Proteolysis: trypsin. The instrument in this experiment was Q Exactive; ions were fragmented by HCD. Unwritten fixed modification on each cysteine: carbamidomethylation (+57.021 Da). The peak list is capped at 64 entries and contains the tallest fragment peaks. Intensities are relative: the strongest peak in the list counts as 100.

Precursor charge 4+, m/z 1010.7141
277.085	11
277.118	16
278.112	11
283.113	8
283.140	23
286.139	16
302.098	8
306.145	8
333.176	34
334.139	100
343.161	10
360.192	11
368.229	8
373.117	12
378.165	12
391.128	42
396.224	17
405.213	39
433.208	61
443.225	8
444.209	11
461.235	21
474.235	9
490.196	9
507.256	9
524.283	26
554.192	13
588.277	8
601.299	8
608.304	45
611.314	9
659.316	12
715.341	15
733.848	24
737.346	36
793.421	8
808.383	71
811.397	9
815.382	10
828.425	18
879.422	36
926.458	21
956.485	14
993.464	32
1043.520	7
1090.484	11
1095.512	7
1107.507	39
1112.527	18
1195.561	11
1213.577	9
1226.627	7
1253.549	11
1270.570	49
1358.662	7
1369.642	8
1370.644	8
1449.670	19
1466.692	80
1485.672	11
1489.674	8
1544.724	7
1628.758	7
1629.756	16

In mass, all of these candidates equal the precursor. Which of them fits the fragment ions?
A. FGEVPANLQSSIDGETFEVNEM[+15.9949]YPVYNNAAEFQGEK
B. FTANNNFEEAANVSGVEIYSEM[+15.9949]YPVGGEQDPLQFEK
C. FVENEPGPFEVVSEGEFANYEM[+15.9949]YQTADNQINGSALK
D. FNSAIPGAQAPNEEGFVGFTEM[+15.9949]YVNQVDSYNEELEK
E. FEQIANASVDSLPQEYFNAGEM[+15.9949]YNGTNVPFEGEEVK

Option A, FGEVPANLQSSIDGETFEVNEM[+15.9949]YPVYNNAAEFQGEK. Ion types: b and y; matched: 23 for A, 0 for B, 0 for C, 0 for D and 3 for E.

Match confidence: secure
Ion assignments: {"277.09": "int EM[+15.9949]", "277.12": "int FE", "278.11": "int YN", "283.14": "int PAN", "286.14": "int GEV", "302.10": "int DGE", "306.15": "a3", "333.18": "y3", "334.14": "b3", "343.16": "int EVN", "360.19": "int YPV", "373.12": "int NEM[+15.9949]-H2O", "378.17": "int ETF", "391.13": "int NEM[+15.9949]", "396.22": "int PANL", "405.21": "a4", "433.21": "b4", "443.23": "y4-H2O", "444.21": "y4-NH3", "461.24": "y4", "474.24": "int PVYN", "490.20": "int VNEM[+15.9949]", "524.28": "int PANLQ", "554.19": "int NEM[+15.9949]Y", "588.28": "int PVYNN", "601.30": "b6", "608.30": "y5", "611.31": "int PANLQS", "659.32": "int PVYNNA", "715.34": "b7", "733.85": "y13²⁺", "737.35": "y6", "808.38": "y7", "811.40": "b8-NH3", "815.38": "y14²⁺", "828.43": "b8", "879.42": "y8", "956.49": "b9", "993.46": "y9", "1043.52": "b10", "1090.48": "y10-NH3", "1107.51": "y10", "1112.53": "b11-H2O", "1253.55": "y11-NH3", "1270.57": "y11", "1358.66": "b13", "1369.64": "y12", "1370.64": "y12 M+1", "1449.67": "y13-NH3", "1466.69": "y13", "1544.72": "b15", "1628.76": "b16-NH3", "1629.76": "y14"}